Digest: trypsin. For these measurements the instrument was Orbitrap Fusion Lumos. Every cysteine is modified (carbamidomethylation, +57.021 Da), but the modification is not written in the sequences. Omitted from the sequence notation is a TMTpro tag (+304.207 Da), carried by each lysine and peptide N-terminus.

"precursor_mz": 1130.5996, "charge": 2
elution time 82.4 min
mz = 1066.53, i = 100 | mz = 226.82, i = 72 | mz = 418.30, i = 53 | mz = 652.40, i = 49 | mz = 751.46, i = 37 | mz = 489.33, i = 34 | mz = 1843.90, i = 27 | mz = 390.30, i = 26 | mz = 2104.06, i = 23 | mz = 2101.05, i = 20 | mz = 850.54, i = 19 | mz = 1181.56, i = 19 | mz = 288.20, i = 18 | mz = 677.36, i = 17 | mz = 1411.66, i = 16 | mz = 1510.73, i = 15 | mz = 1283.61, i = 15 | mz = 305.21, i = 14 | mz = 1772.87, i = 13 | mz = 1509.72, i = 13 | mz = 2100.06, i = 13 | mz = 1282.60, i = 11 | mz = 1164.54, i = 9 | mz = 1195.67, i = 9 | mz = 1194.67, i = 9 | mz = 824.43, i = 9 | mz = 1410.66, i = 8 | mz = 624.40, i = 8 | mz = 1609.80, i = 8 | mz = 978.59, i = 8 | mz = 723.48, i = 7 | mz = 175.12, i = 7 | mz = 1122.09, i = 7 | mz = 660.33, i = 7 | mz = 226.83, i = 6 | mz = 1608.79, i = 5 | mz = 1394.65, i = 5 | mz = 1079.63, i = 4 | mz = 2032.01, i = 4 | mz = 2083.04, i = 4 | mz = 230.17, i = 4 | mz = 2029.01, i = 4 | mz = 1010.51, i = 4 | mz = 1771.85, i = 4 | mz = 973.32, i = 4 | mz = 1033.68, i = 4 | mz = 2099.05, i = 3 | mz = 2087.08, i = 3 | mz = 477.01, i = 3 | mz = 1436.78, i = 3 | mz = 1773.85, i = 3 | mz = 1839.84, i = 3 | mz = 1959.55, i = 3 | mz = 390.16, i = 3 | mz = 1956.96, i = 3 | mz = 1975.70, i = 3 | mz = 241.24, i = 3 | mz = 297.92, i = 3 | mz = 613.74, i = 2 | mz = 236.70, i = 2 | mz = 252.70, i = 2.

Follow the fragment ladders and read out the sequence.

Neutral mass 2259.185 Da (precursor m/z 1130.5996, 2+).

y ions: C-terminus first, starting mass water plus a proton (19.018):
y1 175.12: +156.10 = R
y2 288.20: +113.08 = L/I
y? 677.36: +389.16 = an open gap
y? 824.43: +147.07 = F
y? 1066.53: +242.10 = perhaps N + Q (order unknown)
y? 1181.56: +115.03 = maybe D
y? 1282.60: +101.04 = T
y? 1410.66: +128.06 = Q
y? 1509.72: +99.06 = V
y? 1608.79: +99.07 = V
y? 1771.85: +163.06 = Y
End of the y ladder to MH+: 488.34 = perhaps A + L/I, after taking off the terminal +304.21 (order unknown)

Start at 1.007 (a proton) and follow the b series from the N-terminus:
b1 418.30: +417.29 = L/I with the terminal +304.21
b2 489.33: +71.03 = A
b3 652.40: +163.07 = Y
b4 751.46: +99.06 = V
b5 850.54: +99.08 = V
b6 978.59: +128.05 = Q
b7 1079.63: +101.04 = T
b8 1194.67: +115.04 = maybe D

That gives LAYVVQT[gap 115.04][gap 242.10]F[gap 389.16]LR; these steps do not settle the rest. Read L as L or I.

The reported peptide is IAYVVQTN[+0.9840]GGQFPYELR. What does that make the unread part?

N[+0.9840] accounts for the 115.04 gap (calc. 115.027).
GGQ accounts for the 242.10 gap (calc. 242.102).
PYE accounts for the 389.16 gap (calc. 389.159).
Peptide mass: 2259.186 Da (calculated).

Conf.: 0.99
What each peak is: y1 175.12, y2 288.20, intact tag 305.21, PYE internal 390.16, a1 390.30, b1 418.30, b2 489.33, a3 624.40, b3 652.40, y5-NH3 660.33, y5 677.36, a4 723.48, b4 751.46, y6 824.43, b5 850.54, b6 978.59, y9 1066.53, b7 1079.63, y10 1181.56, b8 1194.67, b8 M+1 1195.67, y11 1282.60, y11 M+1 1283.61, y12 1410.66, y13 1509.72, y13 M+1 1510.73, y14 1608.79, y14 M+1 1609.80, y15 1771.85